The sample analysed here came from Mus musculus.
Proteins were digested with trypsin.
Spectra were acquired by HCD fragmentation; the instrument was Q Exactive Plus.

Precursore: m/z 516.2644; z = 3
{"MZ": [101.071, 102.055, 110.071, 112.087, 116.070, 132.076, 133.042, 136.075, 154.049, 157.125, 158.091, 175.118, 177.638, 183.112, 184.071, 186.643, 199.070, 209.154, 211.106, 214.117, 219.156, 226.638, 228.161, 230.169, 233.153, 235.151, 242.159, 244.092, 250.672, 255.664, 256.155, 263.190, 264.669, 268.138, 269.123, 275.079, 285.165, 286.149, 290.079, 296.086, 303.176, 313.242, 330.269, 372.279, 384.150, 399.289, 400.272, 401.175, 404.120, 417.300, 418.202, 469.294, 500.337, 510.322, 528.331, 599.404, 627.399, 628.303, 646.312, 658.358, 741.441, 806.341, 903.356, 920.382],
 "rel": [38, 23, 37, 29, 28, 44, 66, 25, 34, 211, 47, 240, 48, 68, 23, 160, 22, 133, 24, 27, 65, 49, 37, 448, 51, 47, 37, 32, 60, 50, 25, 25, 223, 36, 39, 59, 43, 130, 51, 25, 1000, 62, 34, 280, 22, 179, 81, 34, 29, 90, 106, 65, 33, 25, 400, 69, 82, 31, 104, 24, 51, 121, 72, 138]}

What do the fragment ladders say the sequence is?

Precursor: m/z 516.2644; charge: 3+; neutral mass: 1545.771 Da.

Stepping through the y ions from the C-terminus, beginning from water plus a proton (19.018):
y1 175.118: +156.100 = R
y2 303.176: +128.058 = Q
y3 418.202: +115.026 = D
y5 646.312: +228.110 = possibly D + L/I, or E + V, or M + P
y6 806.341: +160.029 = C(+57.02)
y7 920.382: +114.041 = N
Subtract the last y ion from the whole peptide (MH+): 626.40 = a stretch that the mass alone does not identify

b ladder, read from the N-terminal end, beginning with a proton (1.007):
b 400.272: +399.265 = possibly A + V, or G + L/I, after taking off the terminal +229.16
b 528.331: +128.059 = Q
b 627.399: +99.068 = V
b 741.441: +114.042 = N

Combined: [399.265]QVNC(cam)[228.110]DQR. These steps give only the mass of each gap.

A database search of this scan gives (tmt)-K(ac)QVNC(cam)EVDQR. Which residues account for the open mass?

399.265 Da is (tmt)-K(ac), whose residues add up to 399.268.
228.110 Da is EV, whose residues add up to 228.111.
Calculated mass 1545.777 Da; observed 1545.771 Da.

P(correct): 90%
Matched peaks:
175.118 → y1+
303.176 → y2+
418.202 → y3+
646.312 → y5+
806.341 → y6+
920.382 → y7+
400.272 → b1+
528.331 → b2+
264.669 → b2++
627.399 → b3+
741.441 → b4+
158.091 → y1-NH3+
285.165 → y2-H2O+
286.149 → y2-NH3+
401.175 → y3-NH3+
628.303 → y5-H2O+
903.356 → y7-NH3+
510.322 → b2-H2O+
255.664 → b2-H2O++
256.155 → b2-NH3++
372.279 → a1+
500.337 → a2+
599.404 → a3+
214.117 → int VN
244.092 → int DQ
275.079 → int NC(cam)
290.079 → int C(cam)E
404.120 → int NC(cam)E
101.071 → immonium Q
102.055 → immonium E
112.087 → immonium R-NH3
133.042 → immonium C(cam)
230.169 → tag ion